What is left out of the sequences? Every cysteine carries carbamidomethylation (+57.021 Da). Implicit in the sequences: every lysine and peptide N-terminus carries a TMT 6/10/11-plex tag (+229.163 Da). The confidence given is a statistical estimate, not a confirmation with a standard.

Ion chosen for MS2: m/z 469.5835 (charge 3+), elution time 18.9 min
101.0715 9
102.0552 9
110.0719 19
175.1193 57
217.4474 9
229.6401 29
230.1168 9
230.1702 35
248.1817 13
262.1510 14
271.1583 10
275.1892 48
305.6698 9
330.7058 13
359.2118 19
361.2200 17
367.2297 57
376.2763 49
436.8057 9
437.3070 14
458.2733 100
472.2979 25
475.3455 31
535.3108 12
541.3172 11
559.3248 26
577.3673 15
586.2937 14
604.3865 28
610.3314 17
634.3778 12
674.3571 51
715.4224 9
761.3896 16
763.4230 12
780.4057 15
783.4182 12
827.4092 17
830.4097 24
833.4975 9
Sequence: EISDSSTPVSR (confidence 0.99)
Chemical formula: C55[13C]4H100N15[15N]O23 | Measured neutral mass: 1405.729 Da
Assignments:
101.0715 9 n/a
102.0552 9 Imm-E
110.0719 19 n/a
175.1193 57 y1
217.4474 9 n/a
229.6401 29 y4^2+
230.1168 9 n/a
230.1702 35 whole tag
248.1817 13 n/a
262.1510 14 y2
271.1583 10 y5-H2O^2+
275.1892 48 n/a
305.6698 9 n/a
330.7058 13 n/a
359.2118 19 b1
361.2200 17 y3
367.2297 57 n/a
376.2763 49 n/a
436.8057 9 n/a
437.3070 14 n/a
458.2733 100 y4
472.2979 25 b2
475.3455 31 n/a
535.3108 12 n/a
541.3172 11 b3-H2O
559.3248 26 b3
577.3673 15 n/a
586.2937 14 n/a
604.3865 28 n/a
610.3314 17 n/a
634.3778 12 n/a
674.3571 51 b4
715.4224 9 n/a
761.3896 16 b5
763.4230 12 n/a
780.4057 15 n/a
783.4182 12 n/a
827.4092 17 n/a
830.4097 24 b6-H2O
833.4975 9 n/a

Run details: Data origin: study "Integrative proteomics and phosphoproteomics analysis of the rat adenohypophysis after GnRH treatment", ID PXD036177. The sample is from Rattus norvegicus. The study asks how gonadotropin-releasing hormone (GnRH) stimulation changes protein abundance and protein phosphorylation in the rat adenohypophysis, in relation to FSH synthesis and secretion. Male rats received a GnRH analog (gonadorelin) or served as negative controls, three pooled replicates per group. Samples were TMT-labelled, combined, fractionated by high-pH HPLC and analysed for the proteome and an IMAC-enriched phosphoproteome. Conditions of this sample: material: adenohypophysis; multiplexed conditions: negative control and GnRH (gonadorelin) treated. Proteins were digested with trypsin. Tandem mass spectra were obtained on Q Exactive HF by means of HCD fragmentation.